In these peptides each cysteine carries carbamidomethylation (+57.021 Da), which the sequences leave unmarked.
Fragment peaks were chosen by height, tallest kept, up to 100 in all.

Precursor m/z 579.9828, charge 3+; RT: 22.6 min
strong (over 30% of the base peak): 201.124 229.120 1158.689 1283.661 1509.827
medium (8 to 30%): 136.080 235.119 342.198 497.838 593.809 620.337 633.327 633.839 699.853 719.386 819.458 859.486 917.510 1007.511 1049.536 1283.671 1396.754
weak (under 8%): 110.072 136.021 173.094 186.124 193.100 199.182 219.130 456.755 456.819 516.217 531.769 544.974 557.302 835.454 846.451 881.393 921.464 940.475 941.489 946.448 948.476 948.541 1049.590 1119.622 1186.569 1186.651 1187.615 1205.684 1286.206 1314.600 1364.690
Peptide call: DILIPHTESIINTSGK
ID confidence: 0.90
Lower-ranked matches: nothing close
Modifications: none
Formula: C76H128N20O26
Precursor error: -2.5 ppm
Share of listed intensity explained: 61%
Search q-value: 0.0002
Peak assignments: 1283.661 = y12, 201.124 = a2, 229.120 = b2, 1509.827 = y14, 633.327 = y12-H2O++, 1396.754 = y13, 593.809 = y11++, 1049.536 = y10, 235.119 = internal PH, 342.198 = b3, 819.458 = y8, 110.072 = imm. H, 186.124 = y2-H2O, 1119.622 = b10

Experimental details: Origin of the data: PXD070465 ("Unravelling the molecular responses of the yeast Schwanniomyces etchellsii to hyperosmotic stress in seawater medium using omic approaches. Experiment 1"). Experimental condition: organism: Schwanniomyces etchellsii; strain: CECT 11406; material: yeast cells. Proteins were proteolysed with trypsin. The data come from TripleTOF 6600+.